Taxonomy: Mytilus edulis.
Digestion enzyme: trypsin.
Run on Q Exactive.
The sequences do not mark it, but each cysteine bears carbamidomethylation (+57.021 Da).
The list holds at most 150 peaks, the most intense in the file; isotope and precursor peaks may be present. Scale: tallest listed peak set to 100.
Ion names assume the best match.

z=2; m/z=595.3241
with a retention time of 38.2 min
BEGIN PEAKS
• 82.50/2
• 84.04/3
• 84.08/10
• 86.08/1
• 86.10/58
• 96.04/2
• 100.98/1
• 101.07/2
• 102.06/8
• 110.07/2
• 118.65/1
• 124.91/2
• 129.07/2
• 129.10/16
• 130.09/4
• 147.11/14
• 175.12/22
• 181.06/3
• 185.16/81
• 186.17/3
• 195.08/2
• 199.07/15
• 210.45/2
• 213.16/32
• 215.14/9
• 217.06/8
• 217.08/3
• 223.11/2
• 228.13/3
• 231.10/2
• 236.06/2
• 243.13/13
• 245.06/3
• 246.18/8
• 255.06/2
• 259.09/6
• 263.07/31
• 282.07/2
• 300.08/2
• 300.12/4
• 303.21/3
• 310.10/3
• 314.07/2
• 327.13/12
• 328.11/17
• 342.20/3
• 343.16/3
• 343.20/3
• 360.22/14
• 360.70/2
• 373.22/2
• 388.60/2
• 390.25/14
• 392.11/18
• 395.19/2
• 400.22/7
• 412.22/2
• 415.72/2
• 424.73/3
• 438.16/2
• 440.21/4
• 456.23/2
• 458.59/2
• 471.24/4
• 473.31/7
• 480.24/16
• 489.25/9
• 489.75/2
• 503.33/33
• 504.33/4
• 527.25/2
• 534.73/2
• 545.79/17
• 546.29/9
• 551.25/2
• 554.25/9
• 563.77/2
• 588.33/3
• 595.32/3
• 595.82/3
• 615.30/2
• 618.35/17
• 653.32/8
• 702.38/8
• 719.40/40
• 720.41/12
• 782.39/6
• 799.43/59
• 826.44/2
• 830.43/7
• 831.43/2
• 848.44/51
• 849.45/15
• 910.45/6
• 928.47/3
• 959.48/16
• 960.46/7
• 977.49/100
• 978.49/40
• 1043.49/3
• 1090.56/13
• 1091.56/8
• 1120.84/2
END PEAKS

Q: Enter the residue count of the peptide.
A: 10 residues in total.

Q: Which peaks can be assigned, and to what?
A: 84.04 (imm. E-H2O), 84.08 (imm. K-NH3), 86.10 (imm. L/I), 102.06 (imm. E), 175.12 (y1+), 185.16 (a2+), 186.17 (a2+ isotope), 199.07 (internal-TD-H2O), 213.16 (b2+), 215.14 (internal-LE-CO), 217.08 (internal-TD), 231.10 (internal-ET), 243.13 (internal-LE), 259.09 (internal-EE), 303.21 (y2+), 342.20 (b3+), 373.22 (y3-NH3+), 390.25 (y3+), 415.72 (y7-H2O++), 424.73 (y7++), 480.24 (y8-H2O++), 489.25 (y8++), 489.75 (y8++ isotope), 503.33 (y4+), 504.33 (y4+ isotope), 545.79 (y9++), 546.29 (y9++ isotope), 595.32 (precursor++), 595.82 (precursor++ isotope), 618.35 (y5+), 702.38 (y6-NH3+), 719.40 (y6+), 720.41 (y6+ isotope), 782.39 (b7-H2O+), 830.43 (y7-H2O+), 831.43 (y7-H2O+ isotope), 848.44 (y7+), 849.45 (y7+ isotope), 959.48 (y8-H2O+), 960.46 (y8-NH3+), 977.49 (y8+), 978.49 (y8+ isotope), 1090.56 (y9+), 1091.56 (y9+ isotope)

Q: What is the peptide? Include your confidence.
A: VLEETDISKR - 0.99
Likely interfering peptide: M[Oxidation]DEPNDINVK (2+), giving 147.11 (y1+), 246.18 (y2+), 263.07 (b2+), 360.22 (y3+), 392.11 (b3+), 473.31 (y4+), 588.33 (y5+), 799.43 (y7+), 928.47 (y8+)